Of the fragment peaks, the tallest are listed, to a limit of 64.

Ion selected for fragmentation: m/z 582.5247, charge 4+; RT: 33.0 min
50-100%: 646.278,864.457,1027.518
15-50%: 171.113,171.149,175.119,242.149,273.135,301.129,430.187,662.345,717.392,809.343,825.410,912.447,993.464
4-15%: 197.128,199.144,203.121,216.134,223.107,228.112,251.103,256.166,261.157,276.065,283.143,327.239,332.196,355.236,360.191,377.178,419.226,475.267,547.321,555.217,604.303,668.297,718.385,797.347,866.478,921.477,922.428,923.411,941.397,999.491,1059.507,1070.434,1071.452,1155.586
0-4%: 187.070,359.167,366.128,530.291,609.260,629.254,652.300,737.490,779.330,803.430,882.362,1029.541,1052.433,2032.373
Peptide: VVSTGGHDLESGEFSYDSKANK
Confidence in the match: 90%
Also possible: nothing close
Modified residues: none
Formula: C99H151N27O38
Theoretical neutral mass: 2326.0713 Da
Share of listed intensity explained: 19%
Cleavages seen: 9 of 21
Residues the ladder does not order: S3-D8, L9-E13, S18-K19, N21-K22
Fragment ions: 171.149 -> a2; 199.144 -> b2; 261.157 -> y2; 332.196 -> y3; 377.178 -> b8++; 530.291 -> y5-NH3; 547.321 -> y5; 662.345 -> y6; 825.410 -> y7; 912.447 -> y8; 1059.507 -> y9

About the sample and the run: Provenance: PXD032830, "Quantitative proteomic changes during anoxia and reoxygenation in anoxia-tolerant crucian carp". The sample: organism: Carassius carassius. The protease used was trypsin. MS/MS acquired on Q Exactive.